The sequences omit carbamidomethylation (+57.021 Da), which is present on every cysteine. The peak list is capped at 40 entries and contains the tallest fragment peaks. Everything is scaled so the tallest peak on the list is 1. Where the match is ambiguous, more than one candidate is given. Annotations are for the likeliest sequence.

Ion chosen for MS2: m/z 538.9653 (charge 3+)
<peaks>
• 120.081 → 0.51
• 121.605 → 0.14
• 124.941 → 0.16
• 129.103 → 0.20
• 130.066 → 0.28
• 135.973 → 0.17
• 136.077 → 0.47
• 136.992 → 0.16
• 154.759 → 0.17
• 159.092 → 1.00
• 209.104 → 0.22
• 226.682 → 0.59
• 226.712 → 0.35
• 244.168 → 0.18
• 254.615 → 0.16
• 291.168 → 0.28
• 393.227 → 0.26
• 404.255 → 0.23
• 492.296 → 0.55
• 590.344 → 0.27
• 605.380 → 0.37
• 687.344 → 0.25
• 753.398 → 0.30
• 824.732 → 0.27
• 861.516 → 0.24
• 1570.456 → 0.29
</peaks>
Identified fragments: 291.168 (y3), 404.255 (y4), 753.398 (y6), 209.104 (b2), 393.227 (b4), 492.296 (b5), 605.380 (b6), 129.103 (y1-H2O), 136.077 (immonium Y), 159.092 (immonium W)
Assignment: HAIAVIWAYWLGSK (99%)
Modifications: none; Molecular formula: C80H115N19O17; Monoisotopic mass: 1613.8718 Da; Mass error: +1.4 ppm; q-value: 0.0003; Protein match: Unconventional myosin-Ib (MYO1B, O43795); Species: Homo sapiens; Order not shown by the fragments: H1-A2, I3-A4, W7-A8, Y9-W10, G12-K14

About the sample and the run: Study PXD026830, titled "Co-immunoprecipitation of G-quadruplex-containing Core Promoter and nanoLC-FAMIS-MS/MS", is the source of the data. Source organism: Homo sapiens. Sample conditions: strain: HEK293T; material: nuclear extract; extract: pull-down with biotinylated G4-containing core promoter DNA; treatment: vehicle (DMSO). The protease here was trypsin. Spectra from Orbitrap Exploris 480, fragmentation method HCD.